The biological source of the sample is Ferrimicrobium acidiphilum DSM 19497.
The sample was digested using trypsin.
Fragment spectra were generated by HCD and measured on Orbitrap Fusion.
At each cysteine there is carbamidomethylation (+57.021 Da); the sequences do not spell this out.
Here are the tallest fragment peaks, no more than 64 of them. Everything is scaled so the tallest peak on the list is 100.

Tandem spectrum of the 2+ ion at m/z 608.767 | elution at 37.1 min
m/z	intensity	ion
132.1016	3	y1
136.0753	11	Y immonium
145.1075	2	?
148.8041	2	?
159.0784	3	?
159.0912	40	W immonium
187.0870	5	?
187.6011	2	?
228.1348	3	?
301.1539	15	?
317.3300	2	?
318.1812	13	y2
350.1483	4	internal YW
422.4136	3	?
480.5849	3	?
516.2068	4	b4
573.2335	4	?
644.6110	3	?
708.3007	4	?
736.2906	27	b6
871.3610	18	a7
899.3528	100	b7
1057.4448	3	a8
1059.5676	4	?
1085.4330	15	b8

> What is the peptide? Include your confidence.
RDEDGYYWL
Confidence: confident
Next best: none